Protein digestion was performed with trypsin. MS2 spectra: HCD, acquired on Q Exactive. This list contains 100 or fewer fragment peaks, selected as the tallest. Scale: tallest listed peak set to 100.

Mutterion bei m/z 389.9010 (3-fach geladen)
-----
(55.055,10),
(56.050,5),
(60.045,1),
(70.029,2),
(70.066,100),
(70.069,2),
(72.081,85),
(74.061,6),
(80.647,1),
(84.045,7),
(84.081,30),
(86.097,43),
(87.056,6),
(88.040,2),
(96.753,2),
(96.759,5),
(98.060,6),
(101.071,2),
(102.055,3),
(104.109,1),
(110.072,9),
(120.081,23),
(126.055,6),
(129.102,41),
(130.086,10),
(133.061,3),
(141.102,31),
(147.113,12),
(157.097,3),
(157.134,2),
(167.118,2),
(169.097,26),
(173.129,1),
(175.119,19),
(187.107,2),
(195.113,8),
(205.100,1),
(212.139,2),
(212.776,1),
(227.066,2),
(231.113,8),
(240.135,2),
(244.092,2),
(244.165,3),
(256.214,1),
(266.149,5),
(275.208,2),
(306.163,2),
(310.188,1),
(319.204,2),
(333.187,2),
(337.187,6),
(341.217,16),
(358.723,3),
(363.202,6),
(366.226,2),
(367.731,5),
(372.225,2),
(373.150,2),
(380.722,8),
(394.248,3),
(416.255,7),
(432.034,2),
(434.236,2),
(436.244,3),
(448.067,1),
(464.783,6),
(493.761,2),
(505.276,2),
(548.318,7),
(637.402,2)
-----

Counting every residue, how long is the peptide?
A total of 12 residues.

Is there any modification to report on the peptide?
No modification to report.

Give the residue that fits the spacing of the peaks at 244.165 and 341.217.
Observed difference: 97.052. Matching residue: proline (P). Residue mass: 97.053.

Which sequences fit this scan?
APAPPPPAKPPK
Certainty: confident, 99%

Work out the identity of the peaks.
70.066 P immonium; 74.061 y1++; 84.081 K-NH3 immonium; 129.102 y1-H2O; 130.086 y1-NH3; 141.102 a2; 147.113 y1; 169.097 b2; 212.139 a3; 240.135 b3; 244.165 y2; 266.149 internal PAP; 319.204 y6++; 337.187 b4; 341.217 y3; 363.202 internal PAPP; 367.731 y7++; 416.255 y8++; 434.236 b5; 464.783 y9++; 637.402 y6